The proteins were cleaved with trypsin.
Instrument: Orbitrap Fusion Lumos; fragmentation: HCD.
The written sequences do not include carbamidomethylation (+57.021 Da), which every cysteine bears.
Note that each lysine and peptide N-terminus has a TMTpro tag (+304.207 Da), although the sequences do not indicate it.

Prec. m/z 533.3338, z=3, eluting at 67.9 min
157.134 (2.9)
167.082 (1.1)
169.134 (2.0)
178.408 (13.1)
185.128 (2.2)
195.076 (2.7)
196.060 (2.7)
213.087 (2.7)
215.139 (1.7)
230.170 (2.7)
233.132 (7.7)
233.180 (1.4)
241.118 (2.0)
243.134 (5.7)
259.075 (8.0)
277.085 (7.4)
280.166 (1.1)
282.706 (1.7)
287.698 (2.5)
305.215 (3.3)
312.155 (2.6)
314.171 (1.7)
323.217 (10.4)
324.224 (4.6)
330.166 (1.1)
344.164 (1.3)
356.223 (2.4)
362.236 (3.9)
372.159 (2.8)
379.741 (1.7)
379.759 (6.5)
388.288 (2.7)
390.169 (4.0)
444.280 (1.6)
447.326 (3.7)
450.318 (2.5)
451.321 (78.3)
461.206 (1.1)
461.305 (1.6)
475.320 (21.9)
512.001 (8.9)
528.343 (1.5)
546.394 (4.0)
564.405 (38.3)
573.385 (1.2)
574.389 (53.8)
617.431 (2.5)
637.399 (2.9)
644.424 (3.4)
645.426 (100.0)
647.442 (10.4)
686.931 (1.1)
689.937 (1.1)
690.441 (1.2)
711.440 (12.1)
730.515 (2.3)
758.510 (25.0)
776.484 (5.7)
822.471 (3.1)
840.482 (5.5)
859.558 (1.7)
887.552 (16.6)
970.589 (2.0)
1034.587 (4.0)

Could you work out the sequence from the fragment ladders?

Converting the precursor at m/z 533.3338 (3+) to neutral mass gives 1596.980 Da.

y series, C-terminal end first, starting from the mass of water plus a proton (19.018):
y1 451.321: +432.303 = K(+304.21)
y2 564.405: +113.084 = L/I
y3 711.440: +147.035 = M(+15.99)
y4 840.482: +129.042 = E
End of the y ladder to MH+: 757.50 = a stretch of undetermined residues

b series, N-terminal residue first, counted from a proton (1.007):
b1 362.236: +361.229 = G with the terminal +304.21
b2 475.320: +113.084 = L/I
b3 574.389: +99.069 = V
b4 645.426: +71.037 = A
b5 758.510: +113.084 = L/I
b6 887.552: +129.042 = E
b7 1034.587: +147.035 = M(+15.99)
Last b ion to whole peptide (MH+, less water): 545.39 = a gap that may be K(+304.21) + L/I (this step gives no order)

Answer: the peptide is GLVALEM[+15.9949]IK, with calculated mass 1596.977 Da. Note that the steps do not separate L from I.

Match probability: 0.99
Identified fragments: [(451.32, "y(1)"), (564.41, "y(2)"), (282.71, "y(2)++"), (711.44, "y(3)"), (356.22, "y(3)++"), (840.48, "y(4)"), (362.24, "b(1)"), (475.32, "b(2)"), (574.39, "b(3)"), (645.43, "b(4)"), (758.51, "b(5)"), (887.55, "b(6)"), (1034.59, "b(7)"), (647.44, "y(3)-CH4SO"), (324.22, "y(3)-CH4SO++"), (776.48, "y(4)-CH4SO"), (822.47, "y(4)-H2O"), (970.59, "b(7)-CH4SO"), (447.33, "a(2)"), (546.39, "a(3)"), (617.43, "a(4)"), (730.52, "a(5)"), (859.56, "a(6)"), (512.00, "precursor-CH4SO+++"), (157.13, "AL-CO internal"), (185.13, "AL internal"), (215.14, "LE-CO internal"), (243.13, "LE internal"), (259.08, "EM[+15.9949]-H2O internal"), (277.09, "EM[+15.9949] internal"), (314.17, "ALE internal"), (372.16, "LEM[+15.9949]-H2O internal"), (390.17, "LEM[+15.9949] internal"), (461.21, "ALEM[+15.9949] internal"), (305.22, "cleaved tag")]